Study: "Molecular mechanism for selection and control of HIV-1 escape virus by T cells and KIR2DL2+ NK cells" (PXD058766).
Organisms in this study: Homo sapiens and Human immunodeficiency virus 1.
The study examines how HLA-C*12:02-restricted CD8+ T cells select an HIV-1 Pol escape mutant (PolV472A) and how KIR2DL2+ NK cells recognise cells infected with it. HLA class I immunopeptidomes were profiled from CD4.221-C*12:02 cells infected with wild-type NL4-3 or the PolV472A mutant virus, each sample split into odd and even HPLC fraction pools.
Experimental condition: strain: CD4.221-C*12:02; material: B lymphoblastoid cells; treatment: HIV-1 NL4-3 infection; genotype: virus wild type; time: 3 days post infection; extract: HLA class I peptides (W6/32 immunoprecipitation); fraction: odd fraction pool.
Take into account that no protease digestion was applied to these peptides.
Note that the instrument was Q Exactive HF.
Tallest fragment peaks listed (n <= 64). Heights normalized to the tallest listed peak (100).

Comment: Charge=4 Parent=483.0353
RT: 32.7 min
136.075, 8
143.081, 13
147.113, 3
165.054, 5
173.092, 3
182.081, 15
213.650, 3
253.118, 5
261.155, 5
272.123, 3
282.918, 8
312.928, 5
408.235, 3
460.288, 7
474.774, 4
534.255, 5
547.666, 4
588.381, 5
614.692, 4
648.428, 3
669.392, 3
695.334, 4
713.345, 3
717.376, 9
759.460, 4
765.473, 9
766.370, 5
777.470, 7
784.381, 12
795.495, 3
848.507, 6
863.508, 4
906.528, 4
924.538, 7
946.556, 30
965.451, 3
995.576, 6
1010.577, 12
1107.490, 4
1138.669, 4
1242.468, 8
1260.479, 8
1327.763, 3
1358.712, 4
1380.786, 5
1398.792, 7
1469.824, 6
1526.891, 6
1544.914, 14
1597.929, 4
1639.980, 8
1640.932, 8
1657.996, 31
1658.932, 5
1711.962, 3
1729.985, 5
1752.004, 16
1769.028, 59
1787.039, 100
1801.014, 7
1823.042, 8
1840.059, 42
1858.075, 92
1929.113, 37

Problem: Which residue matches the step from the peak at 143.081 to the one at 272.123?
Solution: Gap 129.042: glutamate (E), residue mass 129.043.

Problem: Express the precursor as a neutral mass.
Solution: Applying (m/z − 1.00728) × 4 yields 1928.112 Da.

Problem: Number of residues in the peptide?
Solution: It contains 16 residues.

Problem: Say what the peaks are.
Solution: 147.113 y1 +K, 261.155 y2 +N, 460.288 y4 +AK, 588.381 y5 +K, 863.508 y7 +FQ, 1010.577 y8 +F, 1138.669 y9 +K, 1544.914 y12 +LRH, 1657.996 y13 +L, 1787.039 y14 +E, 1858.075 y15 +A, 143.081 b2 +AA, 272.123 b3 +E, 1469.824 b12, 1769.028 y14-H2O, 1840.059 y15-H2O, 1929.113 precursor

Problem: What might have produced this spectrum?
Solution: {"AAELLRHKFFQKAKNK": "99%"}

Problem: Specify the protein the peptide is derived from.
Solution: Serine/threonine-protein kinase OSR1 (OXSR1, O95747, Homo sapiens), residues 282 to 297.

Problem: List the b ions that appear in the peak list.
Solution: b2, b3 and b12.